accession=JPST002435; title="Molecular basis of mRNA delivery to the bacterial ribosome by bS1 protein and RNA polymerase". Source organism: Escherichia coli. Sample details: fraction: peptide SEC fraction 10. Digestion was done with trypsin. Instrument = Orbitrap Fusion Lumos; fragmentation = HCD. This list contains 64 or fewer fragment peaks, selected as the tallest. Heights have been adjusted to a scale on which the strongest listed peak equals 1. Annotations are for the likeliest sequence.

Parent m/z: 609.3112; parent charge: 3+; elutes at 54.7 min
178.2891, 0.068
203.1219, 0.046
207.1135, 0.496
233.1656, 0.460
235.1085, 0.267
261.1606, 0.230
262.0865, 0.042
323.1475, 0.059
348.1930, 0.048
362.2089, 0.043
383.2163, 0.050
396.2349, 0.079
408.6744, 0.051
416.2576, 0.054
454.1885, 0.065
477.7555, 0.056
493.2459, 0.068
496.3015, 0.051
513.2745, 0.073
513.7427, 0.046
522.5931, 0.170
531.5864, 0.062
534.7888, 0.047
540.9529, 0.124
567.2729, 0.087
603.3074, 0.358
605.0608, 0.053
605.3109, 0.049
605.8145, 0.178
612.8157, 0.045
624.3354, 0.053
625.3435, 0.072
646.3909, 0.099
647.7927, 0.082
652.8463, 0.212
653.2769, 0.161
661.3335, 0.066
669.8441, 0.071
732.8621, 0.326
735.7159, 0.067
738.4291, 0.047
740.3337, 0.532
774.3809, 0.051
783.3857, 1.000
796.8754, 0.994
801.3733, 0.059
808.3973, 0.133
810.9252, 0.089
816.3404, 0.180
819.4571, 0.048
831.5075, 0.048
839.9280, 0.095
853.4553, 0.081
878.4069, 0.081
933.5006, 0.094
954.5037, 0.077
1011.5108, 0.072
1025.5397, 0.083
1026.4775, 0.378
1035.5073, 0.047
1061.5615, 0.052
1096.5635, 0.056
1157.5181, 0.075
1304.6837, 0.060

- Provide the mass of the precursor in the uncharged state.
  M = (m/z − 1.00728) × 3 = 1824.912 Da.

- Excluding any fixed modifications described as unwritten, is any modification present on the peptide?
  Yes (carbamidomethylation on C4).

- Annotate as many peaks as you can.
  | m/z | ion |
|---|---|
| 646.3909 | y(6) |
| 831.5075 | y(8) |
| 416.2576 | y(8)++ |
| 1061.5615 | y(10) |
| 624.3354 | y(12)++ |
| 1304.6837 | y(13) |
| 652.8463 | y(13)++ |
| 732.8621 | y(14)++ |
| 783.3857 | y(15)++ |
| 522.5931 | y(15)+++ |
| 839.9280 | y(16)++ |
| 261.1606 | b(2) |
| 362.2089 | b(3) |
| 774.3809 | y(15)-H2O++ |
| 233.1656 | a(2) |
| 603.3074 | precursor-H2O+++ |

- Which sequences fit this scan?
  FLTC[Carbamidomethyl]GSVDDGKSTLIGR
Certainty: confident, 99%
Other possibilities: n/a
Further peaks fit a co-eluting peptide: AYIGQHMPLYC[Carbamidomethyl]SAMGK [z=3] - b(2) 235.1085, b(3) 348.1930, y(5) 493.2459, y(6) 653.2769, b(7) 801.3733, y(7) 816.3404, b(9) 1011.5108, y(9) 1026.4775, y(10) 1157.5181